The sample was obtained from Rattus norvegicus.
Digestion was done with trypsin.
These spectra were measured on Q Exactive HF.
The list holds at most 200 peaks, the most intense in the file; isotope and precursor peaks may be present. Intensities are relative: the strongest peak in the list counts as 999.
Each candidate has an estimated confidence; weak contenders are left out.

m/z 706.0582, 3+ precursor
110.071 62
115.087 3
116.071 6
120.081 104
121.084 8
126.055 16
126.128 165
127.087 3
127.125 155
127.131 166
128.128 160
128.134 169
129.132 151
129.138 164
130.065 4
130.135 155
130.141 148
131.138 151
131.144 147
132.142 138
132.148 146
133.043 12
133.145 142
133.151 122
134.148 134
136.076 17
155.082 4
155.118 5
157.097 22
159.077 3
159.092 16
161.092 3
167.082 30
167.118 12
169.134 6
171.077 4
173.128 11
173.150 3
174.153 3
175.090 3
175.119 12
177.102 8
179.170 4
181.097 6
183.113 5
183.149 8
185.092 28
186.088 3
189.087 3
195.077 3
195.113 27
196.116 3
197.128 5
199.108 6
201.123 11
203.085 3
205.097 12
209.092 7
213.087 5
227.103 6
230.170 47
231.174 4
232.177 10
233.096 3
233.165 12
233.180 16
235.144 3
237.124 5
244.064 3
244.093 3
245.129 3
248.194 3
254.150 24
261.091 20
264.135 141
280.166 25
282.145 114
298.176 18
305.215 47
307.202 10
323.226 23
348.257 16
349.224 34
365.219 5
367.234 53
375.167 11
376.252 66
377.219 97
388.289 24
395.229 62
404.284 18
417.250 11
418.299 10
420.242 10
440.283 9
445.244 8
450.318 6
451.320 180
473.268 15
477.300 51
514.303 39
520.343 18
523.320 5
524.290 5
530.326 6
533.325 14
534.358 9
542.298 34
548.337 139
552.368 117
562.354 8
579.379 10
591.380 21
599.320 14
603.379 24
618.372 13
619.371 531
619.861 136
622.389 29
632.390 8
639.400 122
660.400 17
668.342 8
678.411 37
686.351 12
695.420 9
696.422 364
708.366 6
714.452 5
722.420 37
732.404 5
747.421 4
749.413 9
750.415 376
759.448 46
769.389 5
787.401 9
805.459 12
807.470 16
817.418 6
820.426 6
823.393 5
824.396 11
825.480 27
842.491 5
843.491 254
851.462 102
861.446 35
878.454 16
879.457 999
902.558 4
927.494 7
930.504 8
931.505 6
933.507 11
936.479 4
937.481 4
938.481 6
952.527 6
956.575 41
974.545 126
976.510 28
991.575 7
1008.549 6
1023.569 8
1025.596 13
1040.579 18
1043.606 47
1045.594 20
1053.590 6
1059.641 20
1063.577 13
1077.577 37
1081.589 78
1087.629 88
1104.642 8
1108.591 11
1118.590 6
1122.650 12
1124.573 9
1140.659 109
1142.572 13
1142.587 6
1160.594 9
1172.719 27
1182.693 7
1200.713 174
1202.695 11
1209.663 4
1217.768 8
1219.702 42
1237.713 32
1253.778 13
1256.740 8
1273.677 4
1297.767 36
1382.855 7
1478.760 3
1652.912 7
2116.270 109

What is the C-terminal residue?
Lysine, i.e. K.

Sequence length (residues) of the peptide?
15 residues long.

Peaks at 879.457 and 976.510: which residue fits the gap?
Peak-to-peak difference 97.053; matches proline (P), residue mass 97.053.

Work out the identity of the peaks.
120.081  immonium F
121.084  immonium F iso1
126.128  reporter
127.125  reporter
127.131  reporter
128.128  reporter
128.134  reporter
129.132  reporter
129.138  reporter
130.135  reporter
130.141  reporter
131.138  reporter
131.144  reporter
132.142  reporter
132.148  reporter
133.145  reporter
133.151  reporter
134.148  reporter
157.097  PS-CO internal
161.092  ST-CO internal
167.082  PS-H2O internal
167.118  PP-CO internal
171.077  ST-H2O internal
173.128  SL-CO internal
175.090  AM-CO internal
177.102  FG-CO internal
183.113  SL-H2O internal
185.092  PS internal
189.087  ST internal
195.113  PP internal
196.116  PP internal iso1
199.108  EP-CO internal
201.123  SL internal
203.085  AM internal
205.097  FG internal
209.092  EP-H2O internal
227.103  EP internal
233.096  ME-CO internal
261.091  ME internal
264.135  PPS-H2O internal
280.166  PSL-H2O internal
282.145  PPS internal
298.176  PSL internal
305.215  whole tag
348.257  a1
376.252  b1
395.229  PPSL internal
445.244  PSLF internal
451.320  y1
477.300  b2
520.343  a3
530.326  b3-H2O
534.358  y2-H2O
542.298  PPSLF internal
548.337  b3
552.368  y2
591.380  a4
599.320  PPSLFG internal
619.371  b4
639.400  y3
678.411  y4-H2O
696.422  y4
722.420  a5
732.404  b5-H2O
750.415  b5
825.480  y5-H2O
843.491  y5
851.462  a6
861.446  b6-H2O
879.457  b6
956.575  y6
976.510  b7
1025.596  y7-H2O
1043.606  y7
1122.650  y8-H2O
1140.659  y8
1142.587  b9-H2O
1160.594  b9
1219.702  y9-H2O
1237.713  y9
1273.677  b10

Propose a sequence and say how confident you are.
[TMTpro]-ATAAMEPPSLFGSTK[TMTpro], secure

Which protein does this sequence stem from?
Nuclear pore complex protein Nup50 (Nup50, O08587), residues 216 to 230.